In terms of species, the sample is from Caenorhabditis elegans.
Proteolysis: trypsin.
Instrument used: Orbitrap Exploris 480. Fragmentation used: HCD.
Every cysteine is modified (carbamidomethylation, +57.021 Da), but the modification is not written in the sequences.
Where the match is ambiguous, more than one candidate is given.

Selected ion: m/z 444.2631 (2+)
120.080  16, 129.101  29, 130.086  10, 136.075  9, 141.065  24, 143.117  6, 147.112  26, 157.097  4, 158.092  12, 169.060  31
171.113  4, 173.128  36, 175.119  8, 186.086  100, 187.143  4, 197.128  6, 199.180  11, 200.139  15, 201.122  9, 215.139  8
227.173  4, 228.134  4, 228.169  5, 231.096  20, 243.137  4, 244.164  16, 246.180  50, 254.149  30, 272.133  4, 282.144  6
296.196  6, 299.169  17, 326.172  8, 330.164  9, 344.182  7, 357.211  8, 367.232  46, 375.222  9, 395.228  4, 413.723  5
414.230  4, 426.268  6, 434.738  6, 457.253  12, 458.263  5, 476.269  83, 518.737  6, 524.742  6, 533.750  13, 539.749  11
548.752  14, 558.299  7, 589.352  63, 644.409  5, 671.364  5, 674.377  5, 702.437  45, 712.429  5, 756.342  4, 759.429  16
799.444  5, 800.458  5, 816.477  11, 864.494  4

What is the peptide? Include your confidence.
- ANLITEVK	near certain, 99%

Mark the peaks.
- 147.11: y1 +K
- 246.18: y2 +V
- 375.22: y3 +E
- 476.27: y4 +T
- 589.35: y5 +I
- 702.44: y6 +L
- 816.48: y7 +N
- 186.09: b2 +AN
- 299.17: b3 +L
- 129.10: y1-H2O
- 130.09: y1-NH3
- 228.17: y2-H2O
- 357.21: y3-H2O
- 458.26: y4-H2O
- 799.44: y7-NH3
- 169.06: b2-NH3
- 282.14: b3-NH3
- 395.23: b4-NH3
- 158.09: a2
- 187.14: IT-CO internal
- 197.13: IT-H2O internal
- 199.18: LI-CO internal
- 200.14: NL-CO internal
- 215.14: IT internal
- 227.17: LI internal
- 228.13: NL internal
- 231.10: TE internal
- 326.17: ITE-H2O internal
- 330.16: TEV internal
- 344.18: ITE internal

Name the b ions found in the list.
b2 and b3.

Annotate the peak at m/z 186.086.
What appears at m/z 186.086 is b2, namely the first 2 residues (AN), charge 1+.